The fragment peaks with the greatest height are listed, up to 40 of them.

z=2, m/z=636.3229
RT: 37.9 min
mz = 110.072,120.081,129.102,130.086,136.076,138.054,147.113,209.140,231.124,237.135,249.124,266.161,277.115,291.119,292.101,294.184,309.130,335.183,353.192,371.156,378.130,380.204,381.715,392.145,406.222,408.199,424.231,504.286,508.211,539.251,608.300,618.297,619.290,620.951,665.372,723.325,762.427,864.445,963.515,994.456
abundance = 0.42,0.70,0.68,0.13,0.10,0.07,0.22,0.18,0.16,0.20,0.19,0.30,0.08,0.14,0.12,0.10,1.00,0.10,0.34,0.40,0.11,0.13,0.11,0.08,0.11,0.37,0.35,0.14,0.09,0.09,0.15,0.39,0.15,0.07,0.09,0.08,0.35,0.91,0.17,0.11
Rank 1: NGHVPSDASLFK 90%
Modified residues: none
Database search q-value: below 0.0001
Taxon: Mus musculus
Neutral mass: 1270.631 Da
Order not shown by the fragments: N1-H3, P5-L10
Fragment ions: 110.072 -> imm. H; 120.081 -> imm. F; 129.102 -> y1-H2O; 130.086 -> y1-NH3; 147.113 -> y1; 209.140 -> int(HV-CO); 237.135 -> int(HV); 291.119 -> b3-H2O; 292.101 -> b3-NH3; 294.184 -> y2; 309.130 -> b3; 371.156 -> int(PSDA); 380.204 -> a4; 408.199 -> b4; 864.445 -> y8; 963.515 -> y9

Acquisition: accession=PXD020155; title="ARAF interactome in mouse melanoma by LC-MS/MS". Sample organism: Mus musculus. The sample: strain: NRAS-mutated mouse melanoma cells; material: cultured melanoma cells; medium: HAM F-12 with 10% fetal bovine serum; extract: anti-ARAF immunoprecipitation, on-bead tryptic digest. Proteins were subjected to digestion with trypsin. Run on Q Exactive HF-X, fragmented with HCD.